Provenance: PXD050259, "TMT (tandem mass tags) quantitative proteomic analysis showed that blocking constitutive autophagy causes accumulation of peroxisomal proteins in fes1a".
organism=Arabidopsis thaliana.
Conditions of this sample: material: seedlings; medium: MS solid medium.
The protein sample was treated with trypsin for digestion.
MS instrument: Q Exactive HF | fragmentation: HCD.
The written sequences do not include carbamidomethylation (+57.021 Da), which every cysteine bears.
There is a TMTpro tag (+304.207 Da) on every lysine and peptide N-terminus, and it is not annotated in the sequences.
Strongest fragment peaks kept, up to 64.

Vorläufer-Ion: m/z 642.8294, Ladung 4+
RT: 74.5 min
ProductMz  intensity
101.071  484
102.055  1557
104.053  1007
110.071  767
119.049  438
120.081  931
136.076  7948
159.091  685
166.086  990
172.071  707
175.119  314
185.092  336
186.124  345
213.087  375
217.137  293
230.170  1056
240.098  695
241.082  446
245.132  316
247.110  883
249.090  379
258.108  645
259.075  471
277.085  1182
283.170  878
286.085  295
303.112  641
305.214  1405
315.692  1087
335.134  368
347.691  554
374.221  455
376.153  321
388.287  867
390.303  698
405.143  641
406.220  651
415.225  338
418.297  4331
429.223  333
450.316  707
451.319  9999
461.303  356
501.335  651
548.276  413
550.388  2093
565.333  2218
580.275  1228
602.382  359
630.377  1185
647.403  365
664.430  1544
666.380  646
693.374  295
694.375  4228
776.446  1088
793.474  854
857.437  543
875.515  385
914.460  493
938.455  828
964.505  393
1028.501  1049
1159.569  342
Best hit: LM[Oxidation]EYGNMLVM[Oxidation]EQENVK (highly likely, 95%) or LM[Oxidation]EYGNM[Oxidation]LVMEQENVK (less likely, 5%)
The site of the modification is ambiguous.
Error: -1.8 ppm
Intensity explained: 75%
Cleavages seen: 10 of 15
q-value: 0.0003
Precursor neutral mass: 2567.288 Da
Peak labels, taking the likeliest candidate: 451.319 y1, 550.388 y2, 664.430 y3, 793.474 y4, 418.297 b1, 565.333 b2, 694.375 b3, 857.437 b4, 914.460 b5, 1028.501 b6, 647.403 y3-NH3, 776.446 y4-NH3, 501.335 b2-CH4SO, 630.377 b3-CH4SO, 964.505 b6-CH4SO, 390.303 a1, 666.380 a3, 172.071 int. GN, 217.137 int. ML-CO, 240.098 int. EQ-H2O, 245.132 int. ML, 247.110 int. VM[Oxidation], 249.090 int. M[Oxidation]E-CO, 258.108 int. EQ, 259.075 int. M[Oxidation]E-H2O, 277.085 int. M[Oxidation]E, 303.112 int. GNM, 335.134 int. YGN, 376.153 int. VM[Oxidation]E, 405.143 int. M[Oxidation]EQ, 101.071 Q immonium, 102.055 E immonium, 104.053 M immonium, 136.076 Y immonium, 305.214 cleaved tag